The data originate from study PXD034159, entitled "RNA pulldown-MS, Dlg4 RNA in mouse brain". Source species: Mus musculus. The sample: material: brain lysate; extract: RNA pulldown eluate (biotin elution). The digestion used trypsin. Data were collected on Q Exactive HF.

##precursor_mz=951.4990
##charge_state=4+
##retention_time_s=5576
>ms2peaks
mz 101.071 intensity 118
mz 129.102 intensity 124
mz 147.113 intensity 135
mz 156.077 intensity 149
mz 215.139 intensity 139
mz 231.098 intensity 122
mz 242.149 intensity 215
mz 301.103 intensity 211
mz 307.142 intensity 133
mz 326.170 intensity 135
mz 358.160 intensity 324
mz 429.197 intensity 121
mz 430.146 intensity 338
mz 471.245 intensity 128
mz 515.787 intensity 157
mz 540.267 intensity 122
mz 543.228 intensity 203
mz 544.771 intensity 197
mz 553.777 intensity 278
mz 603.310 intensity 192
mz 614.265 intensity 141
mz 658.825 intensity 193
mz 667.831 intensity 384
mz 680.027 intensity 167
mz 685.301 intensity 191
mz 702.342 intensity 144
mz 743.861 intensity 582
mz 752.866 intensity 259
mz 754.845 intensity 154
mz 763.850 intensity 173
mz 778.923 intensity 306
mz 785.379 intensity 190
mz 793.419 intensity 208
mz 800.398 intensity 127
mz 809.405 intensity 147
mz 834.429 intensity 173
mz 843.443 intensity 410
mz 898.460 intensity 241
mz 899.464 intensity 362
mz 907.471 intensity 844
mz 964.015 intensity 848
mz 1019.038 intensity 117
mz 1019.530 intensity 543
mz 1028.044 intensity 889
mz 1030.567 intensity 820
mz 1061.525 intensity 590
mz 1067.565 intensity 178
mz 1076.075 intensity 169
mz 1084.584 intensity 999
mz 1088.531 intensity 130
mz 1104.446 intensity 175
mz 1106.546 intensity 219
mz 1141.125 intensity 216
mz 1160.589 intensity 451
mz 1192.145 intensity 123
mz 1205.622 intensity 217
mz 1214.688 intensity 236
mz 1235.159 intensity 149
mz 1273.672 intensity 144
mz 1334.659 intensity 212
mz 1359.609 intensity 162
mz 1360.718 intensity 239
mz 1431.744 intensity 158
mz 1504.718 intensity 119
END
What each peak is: 1084.584 (y18++), 1028.044 (y17++), 964.015 (y16++), 907.471 (y15++), 1019.530 (y17-NH3++), 843.443 (y14++), 667.831 (b12++), 778.923 (y13++), 553.777 (b10++), 752.866 (b14-H2O++), 898.460 (y15-H2O++), 1106.546 (b10), 1205.622 (b11), 1141.125 (y19++), 242.149 (int(LQ)), 1334.659 (b12), 793.419 (b7), 544.771 (b10-H2O++), 658.825 (b12-H2O++), 603.310 (b11++), 1076.075 (y18-NH3++), 1235.159 (y21++), 809.405 (b15-H2O++), 702.342 (b13-H2O++), 215.139 (int(TI)), 326.170 (b3-H2O), 147.113 (y1), 1088.531 (b10-H2O), 129.102 (y1-H2O), 231.098 (b2), 1504.718 (b14-H2O), 101.071 (Imm-Q), 1019.038 (y17-H2O++)
Proposed sequence: ETIIAHQPTDVESTLLQLQEQNTAIREELNQLK 90%
Modified residues: none
Theoretical neutral mass: 3801.9749 Da
Intensity explained: 56%
Cleavages seen: 13 of 32
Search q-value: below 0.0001
Protein match: Cytospin-A (Specc1l, Q2KN98)
Protein positions: 230-262
Organism: Mus musculus
Measured neutral mass: 3801.967 Da